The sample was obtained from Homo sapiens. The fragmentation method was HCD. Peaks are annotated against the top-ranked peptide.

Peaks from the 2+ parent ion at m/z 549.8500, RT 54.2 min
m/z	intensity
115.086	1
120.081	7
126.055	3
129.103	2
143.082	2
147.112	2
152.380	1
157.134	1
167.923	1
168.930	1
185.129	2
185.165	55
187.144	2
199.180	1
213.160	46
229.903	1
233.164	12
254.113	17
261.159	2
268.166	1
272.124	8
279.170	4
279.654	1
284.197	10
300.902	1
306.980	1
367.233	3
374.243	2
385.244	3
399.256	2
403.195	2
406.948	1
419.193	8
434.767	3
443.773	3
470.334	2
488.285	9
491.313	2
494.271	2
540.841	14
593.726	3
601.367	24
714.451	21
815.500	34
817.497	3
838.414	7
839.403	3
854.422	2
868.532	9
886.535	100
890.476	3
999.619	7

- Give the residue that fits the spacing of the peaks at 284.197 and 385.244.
  Difference 101.047, in line with threonine (T) (residue mass 101.048).

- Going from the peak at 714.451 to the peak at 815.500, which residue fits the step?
  The interval measures 101.049 and matches threonine (T), residue mass 101.048.

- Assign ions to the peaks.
  129.103 → y1-H2O
147.112 → y1
157.134 → int LA-CO
185.129 → int LA
185.165 → a2
213.160 → b2
284.197 → b3
367.233 → b4-H2O
374.243 → y3
385.244 → b4
434.767 → y8-H2O(2+)
443.773 → y8(2+)
488.285 → y4
491.313 → y9-H2O(2+)
540.841 → parent-H2O(2+)
601.367 → y5
714.451 → y6
815.500 → y7
868.532 → y8-H2O
886.535 → y8
999.619 → y9

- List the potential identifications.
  {"VLATLLNNLK": "secure"}